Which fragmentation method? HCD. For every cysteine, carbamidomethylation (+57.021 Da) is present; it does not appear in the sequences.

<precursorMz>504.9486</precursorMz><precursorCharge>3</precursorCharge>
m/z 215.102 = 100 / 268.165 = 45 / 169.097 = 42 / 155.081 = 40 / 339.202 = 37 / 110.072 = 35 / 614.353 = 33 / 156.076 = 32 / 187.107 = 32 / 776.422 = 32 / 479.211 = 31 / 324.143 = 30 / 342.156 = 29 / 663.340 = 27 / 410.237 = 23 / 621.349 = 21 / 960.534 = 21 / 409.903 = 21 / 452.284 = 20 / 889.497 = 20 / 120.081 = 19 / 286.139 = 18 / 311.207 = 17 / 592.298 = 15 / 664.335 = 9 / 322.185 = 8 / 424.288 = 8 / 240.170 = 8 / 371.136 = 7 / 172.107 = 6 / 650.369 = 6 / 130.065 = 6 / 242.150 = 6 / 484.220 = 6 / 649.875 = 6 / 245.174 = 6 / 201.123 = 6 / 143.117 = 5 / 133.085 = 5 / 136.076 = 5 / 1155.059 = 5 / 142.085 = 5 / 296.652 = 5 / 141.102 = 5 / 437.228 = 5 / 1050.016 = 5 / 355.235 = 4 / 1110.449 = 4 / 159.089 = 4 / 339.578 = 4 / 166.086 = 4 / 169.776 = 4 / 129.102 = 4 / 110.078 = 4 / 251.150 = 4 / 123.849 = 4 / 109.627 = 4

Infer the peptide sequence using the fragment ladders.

Precursor: m/z 504.9486; charge: 3+; neutral mass: 1511.824 Da.

y series read C-terminus first; origin at water plus a proton (19.018):
y1 156.076: +137.058 = H
y2 342.156: +186.080 = W
y3 479.211: +137.055 = H
y4 592.298: +113.087 = L/I
y5 663.340: +71.042 = A
y6 776.422: +113.082 = L/I
y7 889.497: +113.075 = L/I
y8 960.534: +71.037 = A
What remains between the final y ion and the whole peptide (MH+)? 552.30 = unidentified residues

Beginning at a proton (1.007), read the b ions from the N-terminus:
b2 215.102: +214.095 = tentatively D + V, order unknown
b3 286.139: +71.037 = A

Across the two ladders, b 286.139 to the complement of y 960.534: 267.17 = unidentified residues

That gives [gap 214.095]A[gap 267.17]ALLALHWH; these steps do not settle the rest. Each L may be isoleucine.

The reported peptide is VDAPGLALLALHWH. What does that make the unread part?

VD weighs 214.095, for the gap of 214.095.
PGL weighs 267.158, for the gap of 267.17.
The whole peptide comes to 1511.825 Da, against 1511.824 measured.

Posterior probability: 0.99
Fragment ions: 215.102 is b2, 268.165 is internal PGL, 169.097 is internal AP, 155.081 is internal PG, 339.202 is internal APGL, 110.072 is H immonium, 614.353 is y11^2+, 156.076 is y1, 187.107 is a2, 776.422 is y6, 479.211 is y3, 324.143 is y2-H2O, 342.156 is y2, 663.340 is y5, 410.237 is y11^3+ M+1, 960.534 is y8, 409.903 is y11^3+, 452.284 is internal PGLAL, 889.497 is y7, 286.139 is b3, 592.298 is y4, 322.185 is internal ALH, 242.150 is internal GLA, 649.875 is y12^2+, 296.652 is y4^2+, 141.102 is internal AP-CO, 437.228 is internal LHW, 355.235 is internal GLAL, 159.089 is W immonium, 251.150 is internal LH